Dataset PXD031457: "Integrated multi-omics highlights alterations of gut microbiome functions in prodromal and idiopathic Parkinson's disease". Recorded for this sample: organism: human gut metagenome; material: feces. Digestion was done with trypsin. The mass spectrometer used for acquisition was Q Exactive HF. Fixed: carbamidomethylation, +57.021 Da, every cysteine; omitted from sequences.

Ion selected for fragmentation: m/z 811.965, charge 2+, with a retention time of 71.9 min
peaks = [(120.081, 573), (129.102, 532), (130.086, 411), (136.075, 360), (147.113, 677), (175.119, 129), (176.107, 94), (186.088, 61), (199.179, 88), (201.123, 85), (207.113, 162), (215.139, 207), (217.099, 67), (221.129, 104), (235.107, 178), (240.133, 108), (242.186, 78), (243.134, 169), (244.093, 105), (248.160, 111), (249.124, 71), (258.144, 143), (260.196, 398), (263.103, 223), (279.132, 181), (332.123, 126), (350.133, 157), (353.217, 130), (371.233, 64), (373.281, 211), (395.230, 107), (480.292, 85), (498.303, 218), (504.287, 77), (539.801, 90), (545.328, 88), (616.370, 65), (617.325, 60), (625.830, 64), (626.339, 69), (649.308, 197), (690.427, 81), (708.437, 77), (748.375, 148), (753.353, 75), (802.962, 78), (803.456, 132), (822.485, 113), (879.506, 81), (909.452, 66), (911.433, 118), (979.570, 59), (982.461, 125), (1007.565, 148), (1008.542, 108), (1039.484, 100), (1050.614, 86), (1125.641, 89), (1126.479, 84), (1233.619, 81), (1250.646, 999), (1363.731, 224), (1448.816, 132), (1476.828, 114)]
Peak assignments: b(12) 1250.646; y(1) 147.113; y(1)-18 129.102; y(1)-17 130.086; y(2) 260.196; b(13) 1363.731; b(4) 498.303; y(3) 373.281; a(2) 215.139; b(2) 243.134; b(9) 1007.565; a(14) 1448.816; prec-17^2+ 803.456; b(14) 1476.828; b(7) 822.485; int(AGD) 244.093; b(10)^2+ 539.801; y(5) 545.328; b(4)-18 480.292; b(12)-17 1233.619; b(6)-18 690.427; b(8) 879.506; y(2)-18 242.186; prec-18^2+ 802.962; b(9)^2+ 504.287; b(6) 708.437; y(6) 616.370; b(12)^2+ 625.830; int(GQ) 186.088; a(9) 979.570
Leading candidate: ELVRPINGQAGDLLK
Probability: 99%
Mods: none | Explained intensity: 56% | Cleavages seen: 10 of 14 | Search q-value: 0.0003 | Observed mass: 1621.915 Da | Stretches of unproven order: E1-L2, V3-R4, P5-I6, G11-D12